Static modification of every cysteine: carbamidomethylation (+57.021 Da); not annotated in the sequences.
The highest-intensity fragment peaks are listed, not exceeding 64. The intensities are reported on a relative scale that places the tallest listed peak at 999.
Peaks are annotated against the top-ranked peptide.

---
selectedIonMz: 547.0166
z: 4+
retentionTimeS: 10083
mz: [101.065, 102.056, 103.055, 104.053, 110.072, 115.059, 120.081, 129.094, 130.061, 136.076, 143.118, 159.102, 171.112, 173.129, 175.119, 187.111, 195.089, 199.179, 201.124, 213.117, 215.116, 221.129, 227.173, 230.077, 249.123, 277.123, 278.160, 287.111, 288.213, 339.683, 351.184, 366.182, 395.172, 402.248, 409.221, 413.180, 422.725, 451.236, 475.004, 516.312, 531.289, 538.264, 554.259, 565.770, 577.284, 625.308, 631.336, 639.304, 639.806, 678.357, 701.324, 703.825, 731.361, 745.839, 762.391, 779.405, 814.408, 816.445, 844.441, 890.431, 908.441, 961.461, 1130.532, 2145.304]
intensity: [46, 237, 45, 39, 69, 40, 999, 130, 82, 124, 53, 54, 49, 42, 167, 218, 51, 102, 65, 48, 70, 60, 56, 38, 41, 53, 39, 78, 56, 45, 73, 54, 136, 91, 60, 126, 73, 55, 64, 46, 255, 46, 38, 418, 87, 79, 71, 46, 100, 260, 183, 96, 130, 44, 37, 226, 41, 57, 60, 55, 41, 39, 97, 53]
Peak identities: 175.119 = y1 +R; 402.248 = y3 +NL; 531.289 = y4 +E; 678.357 = y5 +F; 339.683 = y5 2+; 779.405 = y6 +T; 908.441 = y7 +E; 195.089 = b2 +GH; 351.184 = b3 +R; 577.284 = b5 +PE; 731.361 = b7 +PG; 366.182 = b7 2+; 844.441 = b8 +L; 422.725 = b8 2+; 451.236 = b9 2+ +G; 1130.532 = b12 +GGD; 565.770 = b12 2+; 639.304 = b13 2+ +F; 703.825 = b14 2+ +E; 890.431 = y7-H2O; 745.839 = b15-NH3 2+; 816.445 = a8; 143.118 = GL-CO internal; 171.112 = GL internal; 221.129 = TF-CO internal; 230.077 = GGD internal; 249.123 = TF internal; 102.056 = imm E; 110.072 = imm H; 120.081 = imm F
Best candidate: GHRPEPGLGGGDFETFENLR (99%)
Mods: none | Formula: C95H141N29O31 | Theoretical neutral mass: 2184.0348 Da | Mass error: +1.1 ppm | Explained intensity: 62% | Cleavages seen: 13 of 19 | Source protein: Mucin-5B (MUC5B, Q9HC84) | Location: 1346-1365 | Measured neutral mass: 2184.037 Da | Peptide ends: one end was not made by the enzyme | Order not shown by the fragments: G1-H2, P4-E5, P6-G7, G10-D12, N18-L19

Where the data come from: The material is from Homo sapiens. Experimental condition: material: saliva. Proteins were cut into peptides with trypsin. Run on Q Exactive.